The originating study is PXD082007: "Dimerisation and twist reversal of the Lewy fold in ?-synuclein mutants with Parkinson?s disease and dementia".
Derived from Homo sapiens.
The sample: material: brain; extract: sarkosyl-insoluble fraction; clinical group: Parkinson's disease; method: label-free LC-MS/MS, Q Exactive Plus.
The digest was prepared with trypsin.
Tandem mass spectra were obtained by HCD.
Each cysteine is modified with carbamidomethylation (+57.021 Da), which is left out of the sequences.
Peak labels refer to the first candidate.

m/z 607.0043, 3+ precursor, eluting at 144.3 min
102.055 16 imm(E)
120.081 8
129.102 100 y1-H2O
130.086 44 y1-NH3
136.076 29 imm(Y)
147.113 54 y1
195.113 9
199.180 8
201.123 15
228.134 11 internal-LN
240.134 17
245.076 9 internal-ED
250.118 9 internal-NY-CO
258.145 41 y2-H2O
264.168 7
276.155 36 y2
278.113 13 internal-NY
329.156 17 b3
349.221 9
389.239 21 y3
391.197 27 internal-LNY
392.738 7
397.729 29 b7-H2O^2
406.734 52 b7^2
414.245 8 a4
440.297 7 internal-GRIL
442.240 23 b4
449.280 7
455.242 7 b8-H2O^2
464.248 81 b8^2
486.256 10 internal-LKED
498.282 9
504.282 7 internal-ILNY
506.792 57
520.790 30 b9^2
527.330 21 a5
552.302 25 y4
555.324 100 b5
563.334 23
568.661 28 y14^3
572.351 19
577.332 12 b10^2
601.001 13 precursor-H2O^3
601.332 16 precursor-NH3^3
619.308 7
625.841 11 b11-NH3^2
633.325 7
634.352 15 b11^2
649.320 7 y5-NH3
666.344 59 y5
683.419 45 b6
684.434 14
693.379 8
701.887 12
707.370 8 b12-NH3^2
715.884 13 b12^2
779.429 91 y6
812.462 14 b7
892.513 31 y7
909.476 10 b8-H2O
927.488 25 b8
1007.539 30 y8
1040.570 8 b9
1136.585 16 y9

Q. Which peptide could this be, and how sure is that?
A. DGRILKEDILNYLEK, probability 99%